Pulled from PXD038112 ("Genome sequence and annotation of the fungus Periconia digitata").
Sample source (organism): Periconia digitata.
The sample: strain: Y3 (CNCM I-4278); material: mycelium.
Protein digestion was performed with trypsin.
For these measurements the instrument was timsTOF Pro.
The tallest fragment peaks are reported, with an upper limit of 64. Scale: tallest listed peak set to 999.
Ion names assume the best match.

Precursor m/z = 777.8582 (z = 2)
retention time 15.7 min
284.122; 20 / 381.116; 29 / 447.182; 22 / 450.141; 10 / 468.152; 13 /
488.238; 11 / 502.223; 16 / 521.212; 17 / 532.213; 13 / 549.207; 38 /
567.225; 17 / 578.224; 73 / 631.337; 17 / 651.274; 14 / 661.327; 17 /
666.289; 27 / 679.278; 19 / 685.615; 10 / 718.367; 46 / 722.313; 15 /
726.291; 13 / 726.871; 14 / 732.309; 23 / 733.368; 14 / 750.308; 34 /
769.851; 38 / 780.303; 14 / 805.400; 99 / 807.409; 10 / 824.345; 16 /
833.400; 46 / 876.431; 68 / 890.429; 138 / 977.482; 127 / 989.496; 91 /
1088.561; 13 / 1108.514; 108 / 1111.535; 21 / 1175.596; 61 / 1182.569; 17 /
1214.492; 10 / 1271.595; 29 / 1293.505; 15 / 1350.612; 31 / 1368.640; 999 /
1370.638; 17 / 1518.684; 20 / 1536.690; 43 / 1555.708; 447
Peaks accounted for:
ion	m/z
b3	284.122
b4	447.182
b5	578.224
y6	631.337
a6	651.274
b6	679.278
y7	718.367
a7	722.313
b7	750.308
y8	805.400
y9	876.431
y10	977.482
y11	1108.514
y12	1271.595
y13	1368.640
Interpretation: GEPYMTASSSSNPVK (prob. 0.99)
Modified residues: none
Calculated mass: 1553.7032 Da
Precursor error: -0.9 ppm
From protein: Carboxypeptidase M14B (PDIGIT_LOCUS14607, A0A9W4USS7)
Residues whose order the peaks leave open: G1-E2, S10-K15